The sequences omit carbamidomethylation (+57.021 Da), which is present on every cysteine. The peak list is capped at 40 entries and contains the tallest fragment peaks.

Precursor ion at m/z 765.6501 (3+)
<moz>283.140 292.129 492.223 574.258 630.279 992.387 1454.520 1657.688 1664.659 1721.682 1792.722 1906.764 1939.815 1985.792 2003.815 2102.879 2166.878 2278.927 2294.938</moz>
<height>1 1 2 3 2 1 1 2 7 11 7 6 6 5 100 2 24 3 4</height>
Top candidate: GAYPNAGPIEW(+31.99)DSEM(+15.99)HGMER
Match confidence: speculative
Precursor neutral mass: 2293.928 Da
Peak annotations: 492.223 -> y4, 992.387 -> y8, 1454.520 -> y11, 1664.659 -> y13, 1721.682 -> y14, 1792.722 -> y15, 1906.764 -> y16, 2003.815 -> y17, 2166.878 -> y18, 292.129 -> b3, 574.258 -> b6, 1657.688 -> y14-64, 1939.815 -> y17-64, 1985.792 -> y17-18, 2102.879 -> y18-64, 2294.938 -> parent, 283.140 -> int. PNA

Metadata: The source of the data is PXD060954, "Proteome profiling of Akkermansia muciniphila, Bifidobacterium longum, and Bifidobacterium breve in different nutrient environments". The sample was sourced from Akkermansia muciniphila ATCC BAA-835. The sample: strain: ATCC BAA-835; treatment: monoculture; medium: BHI base medium; material: cell pellet; time: 24 h. Protease used: trypsin. Spectra from timsTOF Pro.